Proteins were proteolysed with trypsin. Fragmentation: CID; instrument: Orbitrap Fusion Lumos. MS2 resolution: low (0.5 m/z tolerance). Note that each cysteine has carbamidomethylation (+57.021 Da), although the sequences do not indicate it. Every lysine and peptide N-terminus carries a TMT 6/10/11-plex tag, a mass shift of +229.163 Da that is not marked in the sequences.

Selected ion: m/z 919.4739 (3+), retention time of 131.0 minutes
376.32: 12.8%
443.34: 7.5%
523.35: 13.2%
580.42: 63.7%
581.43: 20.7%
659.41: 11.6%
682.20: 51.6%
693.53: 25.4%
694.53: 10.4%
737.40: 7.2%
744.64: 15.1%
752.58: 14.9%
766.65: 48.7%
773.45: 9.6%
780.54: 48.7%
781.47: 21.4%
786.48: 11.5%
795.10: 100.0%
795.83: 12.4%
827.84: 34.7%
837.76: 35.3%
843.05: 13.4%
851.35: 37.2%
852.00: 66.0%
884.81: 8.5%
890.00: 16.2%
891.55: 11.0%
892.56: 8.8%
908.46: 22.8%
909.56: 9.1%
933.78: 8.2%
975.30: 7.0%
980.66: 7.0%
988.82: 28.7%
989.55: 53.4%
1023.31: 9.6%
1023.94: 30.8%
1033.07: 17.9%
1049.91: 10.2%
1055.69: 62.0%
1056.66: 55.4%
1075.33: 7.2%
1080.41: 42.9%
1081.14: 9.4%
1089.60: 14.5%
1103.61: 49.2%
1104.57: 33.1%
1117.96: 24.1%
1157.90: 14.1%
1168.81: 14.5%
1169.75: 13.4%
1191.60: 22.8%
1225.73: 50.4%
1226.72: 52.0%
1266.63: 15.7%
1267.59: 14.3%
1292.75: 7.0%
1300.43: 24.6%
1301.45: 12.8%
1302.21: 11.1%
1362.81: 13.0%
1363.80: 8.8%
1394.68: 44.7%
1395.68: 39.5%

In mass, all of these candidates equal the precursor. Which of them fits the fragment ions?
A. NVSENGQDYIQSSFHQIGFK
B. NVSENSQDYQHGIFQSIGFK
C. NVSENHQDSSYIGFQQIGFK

NVSENSQDYQHGIFQSIGFK, listed as B. Matched b and y ions: 10 for A, 26 for B and 11 for C.

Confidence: 99%
Fragment assignments:
376.32 y1+
443.34 b2+
523.35 y2+
580.42 y3+
581.43 y3+ iso1
659.41 b4+
682.20 y10++
693.53 y4+
694.53 y4+ iso1
766.65 b11++
773.45 b5+
780.54 y5+
781.47 y5+ iso1
795.10 b12++
827.84 y12++
851.35 b13++
891.55 y6-NH3+
908.46 y6+
909.56 y6+ iso1
1049.91 y16++
1055.69 y7+
1103.61 b8+
1104.57 b8+ iso1
1117.96 b18++
1157.90 y18++
1168.81 y8+
1169.75 y8+ iso1
1225.73 y9+
1266.63 b9+
1267.59 b9+ iso1
1362.81 y10+
1363.80 y10+ iso1
1394.68 b10+
1395.68 b10+ iso1